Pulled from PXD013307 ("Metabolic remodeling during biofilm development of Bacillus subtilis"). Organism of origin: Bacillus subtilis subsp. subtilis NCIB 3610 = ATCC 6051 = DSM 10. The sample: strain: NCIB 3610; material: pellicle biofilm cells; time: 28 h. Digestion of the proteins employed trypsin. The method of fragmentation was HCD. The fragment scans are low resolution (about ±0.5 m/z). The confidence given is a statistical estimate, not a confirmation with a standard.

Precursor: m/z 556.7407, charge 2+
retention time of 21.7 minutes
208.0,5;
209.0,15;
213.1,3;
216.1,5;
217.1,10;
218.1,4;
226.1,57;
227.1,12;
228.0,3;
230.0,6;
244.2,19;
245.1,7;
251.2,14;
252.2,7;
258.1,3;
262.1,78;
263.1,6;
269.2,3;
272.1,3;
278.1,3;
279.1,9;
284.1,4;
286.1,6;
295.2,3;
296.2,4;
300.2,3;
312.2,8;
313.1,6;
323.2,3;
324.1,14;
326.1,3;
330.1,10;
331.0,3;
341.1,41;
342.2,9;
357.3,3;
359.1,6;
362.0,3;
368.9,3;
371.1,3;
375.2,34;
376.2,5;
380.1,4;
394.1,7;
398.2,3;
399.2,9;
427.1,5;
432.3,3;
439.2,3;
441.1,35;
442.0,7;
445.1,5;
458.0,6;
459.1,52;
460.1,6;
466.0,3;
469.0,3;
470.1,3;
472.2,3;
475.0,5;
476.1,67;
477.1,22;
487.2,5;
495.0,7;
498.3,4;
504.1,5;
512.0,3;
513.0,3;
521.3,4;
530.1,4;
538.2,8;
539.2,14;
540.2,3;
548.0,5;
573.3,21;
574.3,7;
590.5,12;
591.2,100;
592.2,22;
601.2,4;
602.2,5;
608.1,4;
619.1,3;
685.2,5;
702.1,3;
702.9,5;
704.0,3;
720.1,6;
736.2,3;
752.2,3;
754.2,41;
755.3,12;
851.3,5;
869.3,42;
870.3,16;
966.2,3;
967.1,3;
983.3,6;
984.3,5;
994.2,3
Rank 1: ENDYDTLDK 99%
Modifications: none
Molecular formula: C46H69N11O21
Explained intensity: 54%
Bonds covered: 6 of 8
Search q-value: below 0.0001
Protein: AB hydrolase superfamily protein YfhM (yfhM, O31581)
Residues the ladder does not order: E1-N2, D8-K9
Labelled peaks:
y2	262.1
y3	375.2
y4	476.1
y5	591.2
y6	754.2
y7	869.3
b2	244.2
b3	359.1
y5-H2O	573.3
b2-H2O	226.1
b3-H2O	341.1
b4-H2O	504.1
b5-H2O	619.1
a2	216.1
y3 13C	376.2
y4 13C	477.1
y5 13C	592.2
y6 13C	755.3
y7 13C	870.3